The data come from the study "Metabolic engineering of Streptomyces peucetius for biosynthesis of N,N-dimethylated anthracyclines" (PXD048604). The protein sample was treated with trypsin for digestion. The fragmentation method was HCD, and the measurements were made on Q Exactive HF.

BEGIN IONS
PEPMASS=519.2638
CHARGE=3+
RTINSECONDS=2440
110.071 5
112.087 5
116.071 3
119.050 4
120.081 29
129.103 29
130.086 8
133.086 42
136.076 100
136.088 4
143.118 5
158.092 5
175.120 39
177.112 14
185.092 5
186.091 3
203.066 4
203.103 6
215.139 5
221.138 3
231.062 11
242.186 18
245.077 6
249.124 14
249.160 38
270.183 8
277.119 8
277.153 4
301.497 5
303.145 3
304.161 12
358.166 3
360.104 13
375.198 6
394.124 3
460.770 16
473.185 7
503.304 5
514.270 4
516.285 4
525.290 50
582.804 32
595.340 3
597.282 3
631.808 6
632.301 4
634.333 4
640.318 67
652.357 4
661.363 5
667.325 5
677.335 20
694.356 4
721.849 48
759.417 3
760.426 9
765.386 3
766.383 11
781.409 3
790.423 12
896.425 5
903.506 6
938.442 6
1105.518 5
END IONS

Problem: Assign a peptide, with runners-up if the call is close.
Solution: LYDDELIYRAER
Chance of being right: 99%
Close rivals: n/a

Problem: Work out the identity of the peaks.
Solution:
  112.087 R-NH3 immonium
  136.076 Y immonium
  158.092 y1-NH3
  175.120 y1
  203.066 internal DD-CO
  231.062 internal DD
  245.077 internal DE
  249.160 a2
  277.153 b2
  304.161 y2
  360.104 internal DDE
  375.198 y3
  394.124 internal YDD
  460.770 y7²⁺
  473.185 internal DDEL
  514.270 y4-NH3
  516.285 y8-H2O²⁺
  525.290 y8²⁺
  582.804 y9²⁺
  631.808 y10-NH3²⁺
  640.318 y10²⁺
  677.335 y5-NH3
  721.849 y11²⁺
  790.423 y6-NH3
  903.506 y7-NH3

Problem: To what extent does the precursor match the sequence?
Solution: A theoretical m/z of 519.2632 puts the error at +1.1 ppm.

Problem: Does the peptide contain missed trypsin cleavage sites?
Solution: The count is 1, after R9.